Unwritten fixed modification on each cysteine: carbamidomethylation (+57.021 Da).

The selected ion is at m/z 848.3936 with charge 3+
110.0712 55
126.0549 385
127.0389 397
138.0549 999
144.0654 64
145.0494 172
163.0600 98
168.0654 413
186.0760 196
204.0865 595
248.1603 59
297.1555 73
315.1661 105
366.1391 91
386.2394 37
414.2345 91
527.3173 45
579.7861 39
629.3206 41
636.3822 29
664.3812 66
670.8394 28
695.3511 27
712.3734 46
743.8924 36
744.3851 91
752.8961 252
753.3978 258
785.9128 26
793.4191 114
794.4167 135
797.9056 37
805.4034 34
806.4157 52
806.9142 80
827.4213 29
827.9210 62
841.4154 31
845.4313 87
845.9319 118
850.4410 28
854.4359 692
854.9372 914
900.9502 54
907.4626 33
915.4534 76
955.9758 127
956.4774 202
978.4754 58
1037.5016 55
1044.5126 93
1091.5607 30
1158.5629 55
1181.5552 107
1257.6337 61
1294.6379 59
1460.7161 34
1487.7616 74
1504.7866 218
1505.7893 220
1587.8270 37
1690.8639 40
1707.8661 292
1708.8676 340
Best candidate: VSQVLHEGGHN(+1038.38)VTK
Probability correct: 90%
Also possible: none found
Modified residues: an N-glycan of composition HexNAc2Hex3Fuc1 on N11 | Molecular formula: C104H171N23O50 | Intensity explained: 75% | Backbone bonds with an ion: 10 of 13 | Precursor neutral mass: 2542.159 Da | Order not fixed by the main ion series: V1-Q3, T13-K14
Peak assignments: imm(H) = 110.07 | ox HexNAc fragment = 138.05 | ox HexNAc fragment = 144.07 | ox HexNAc-2H2O = 168.07 | ox HexNAc-H2O = 186.08 | ox HexNAc = 204.09 | y2 = 248.16 | b3-H2O = 297.16 | b3 = 315.17 | ox HexHexNAc = 366.14 | a4 = 386.24 | b4 = 414.23 | b5 = 527.32 | b11²⁺ = 579.79 | b12²⁺ = 629.32 | a6 = 636.38 | b6 = 664.38 | b13-H2O²⁺ = 670.84 | y7-NH3 = 695.35 | y7 = 712.37 | Y0²⁺ = 752.90 | Y0²⁺+i = 753.40 | b7 = 793.42 | y8 = 841.42 | b8 = 850.44 | Y1²⁺ = 854.44 | Y1²⁺+i = 854.94 | b9 = 907.46 | Y2²⁺ = 955.98 | Y2²⁺+i = 956.48 | y9 = 978.48 | b10 = 1044.51 | y10 = 1091.56 | b11 = 1158.56 | b12 = 1257.63 | Y0 = 1504.79 | Y0+i = 1505.79 | Y1 = 1707.87 | Y1+i = 1708.87

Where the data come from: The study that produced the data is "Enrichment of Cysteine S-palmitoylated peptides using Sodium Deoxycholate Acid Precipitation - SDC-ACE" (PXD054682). The study's record names Acyrthosiphon pisum and Mus musculus. The sample: material: tissue membrane protein fraction (pooled TMT mix of six tissues); tmt channels: kidney, heart, brain, liver, brown adipose tissue, white adipose tissue (2 replicates each), tissue mixture; extract: SDC-ACE enriched de-palmitoylated peptides; method: TMTpro labelling, high pH RP fractionation, Orbitrap Exploris 480, HCD; fraction: high pH fraction 03. The proteins underwent trypsin digestion. Tandem mass spectra were obtained by HCD.